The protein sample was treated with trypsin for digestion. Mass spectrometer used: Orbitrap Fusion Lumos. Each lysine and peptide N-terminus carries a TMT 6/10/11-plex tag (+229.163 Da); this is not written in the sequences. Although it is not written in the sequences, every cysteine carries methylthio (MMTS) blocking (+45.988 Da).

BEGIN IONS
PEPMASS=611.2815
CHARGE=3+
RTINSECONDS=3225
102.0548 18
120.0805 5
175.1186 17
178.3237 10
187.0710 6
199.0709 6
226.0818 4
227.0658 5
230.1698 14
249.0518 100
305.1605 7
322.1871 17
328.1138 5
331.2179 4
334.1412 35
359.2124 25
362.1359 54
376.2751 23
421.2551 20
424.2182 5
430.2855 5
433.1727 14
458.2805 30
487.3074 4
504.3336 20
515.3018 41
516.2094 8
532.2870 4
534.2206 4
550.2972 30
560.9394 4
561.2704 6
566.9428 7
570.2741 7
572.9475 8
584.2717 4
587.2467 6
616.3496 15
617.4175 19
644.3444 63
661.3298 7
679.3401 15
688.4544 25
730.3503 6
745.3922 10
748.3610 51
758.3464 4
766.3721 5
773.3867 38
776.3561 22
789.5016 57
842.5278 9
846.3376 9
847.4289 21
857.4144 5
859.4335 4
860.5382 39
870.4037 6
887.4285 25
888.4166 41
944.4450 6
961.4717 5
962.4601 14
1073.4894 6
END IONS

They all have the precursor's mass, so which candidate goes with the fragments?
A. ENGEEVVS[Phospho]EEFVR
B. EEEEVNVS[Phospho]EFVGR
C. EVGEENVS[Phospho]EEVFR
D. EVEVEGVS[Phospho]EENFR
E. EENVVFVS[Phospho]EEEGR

The answer is C. Count of matched b and y ions: 7 for A, 2 for B, 12 for C, 4 for D and 2 for E.

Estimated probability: 0.99
Peak annotations:
b4 644.3444
y6-H3PO4 748.3610
b3 515.3018
b5 773.3867
b2 458.2805
y4 550.2972
b6 887.4285
b1 359.2124
y7-H3PO4 847.4289
y3 421.2551
imm(E) 102.0548
y2 322.1871
y1 175.1186
a4 616.3496
y5 679.3401
intact tag 230.1698
a5 745.3922
y6 846.3376
y5-H2O 661.3298
y2-NH3 305.1605
b6-NH3 870.4037
int GE 187.0710
imm(F) 120.0805
y8-H3PO4 961.4717
y7-H3PO4²⁺ 424.2182
a2 430.2855
y4-H2O 532.2870
a1 331.2179
a6 859.4335
a3 487.3074